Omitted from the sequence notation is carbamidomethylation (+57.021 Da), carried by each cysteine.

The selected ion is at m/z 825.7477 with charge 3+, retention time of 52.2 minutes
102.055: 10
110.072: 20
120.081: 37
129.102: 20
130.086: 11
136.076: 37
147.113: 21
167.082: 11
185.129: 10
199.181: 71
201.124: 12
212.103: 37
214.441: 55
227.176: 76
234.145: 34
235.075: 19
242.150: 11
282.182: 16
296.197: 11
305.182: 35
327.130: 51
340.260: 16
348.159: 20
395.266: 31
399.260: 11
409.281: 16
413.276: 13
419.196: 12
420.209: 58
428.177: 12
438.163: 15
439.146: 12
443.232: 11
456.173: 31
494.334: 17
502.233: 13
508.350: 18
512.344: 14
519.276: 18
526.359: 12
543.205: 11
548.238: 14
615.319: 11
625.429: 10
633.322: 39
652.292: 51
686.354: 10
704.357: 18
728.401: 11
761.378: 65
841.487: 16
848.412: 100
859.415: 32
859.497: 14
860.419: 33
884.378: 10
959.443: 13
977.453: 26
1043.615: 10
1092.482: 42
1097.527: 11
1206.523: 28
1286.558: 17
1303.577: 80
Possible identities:
1. ILLSVVSM[Oxidation]LAEPNDESGANVDASK, probability 99%
Modifications: oxidation on M8
Formula: C104H175N27O40S
Monoisotopic mass: 2474.2210 Da
Mass error: +0.1 ppm
Bond coverage: 19 of 23
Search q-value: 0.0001
Measured neutral mass: 2474.221 Da
Marked peaks:
m/z 147.113: y1 +K
m/z 234.145: y2 +S
m/z 305.182: y3 +A
m/z 420.209: y4 +D
m/z 519.276: y5 +V
m/z 633.322: y6 +N
m/z 704.357: y7 +A
m/z 761.378: y8 +G
m/z 848.412: y9 +S
m/z 977.453: y10 +E
m/z 1092.482: y11 +D
m/z 1206.523: y12 +N
m/z 1303.577: y13 +P
m/z 652.292: y13²⁺
m/z 227.176: b2 +IL
m/z 340.260: b3 +L
m/z 526.359: b5 +SV
m/z 625.429: b6 +V
m/z 859.497: b8 +SM[Oxidation]
m/z 1043.615: b10 +LA
m/z 129.102: y1-H2O
m/z 130.086: y1-NH3
m/z 686.354: y7-H2O
m/z 959.443: y10-H2O
m/z 1286.558: y13-NH3
m/z 409.281: b4-H2O
m/z 508.350: b5-H2O
m/z 841.487: b8-H2O
m/z 199.181: a2
m/z 185.129: int LA
m/z 201.124: int LS
m/z 212.103: int PN
m/z 235.075: int SM[Oxidation]
m/z 327.130: int PND
m/z 348.159: int SM[Oxidation]L
m/z 399.260: int LSVV
m/z 413.276: int LLSV
m/z 419.196: int SM[Oxidation]LA
m/z 456.173: int EPND
m/z 543.205: int PNDES
m/z 102.055: immonium E

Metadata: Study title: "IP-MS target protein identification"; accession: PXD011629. Experimental condition: material: SDS-PAGE gel band of immunoprecipitate; treatment: immunoprecipitation with monoclonal antibody; extract: antibody pull-down, in-gel digest. The digesting enzyme was trypsin. Note that fragmentation was by HCD.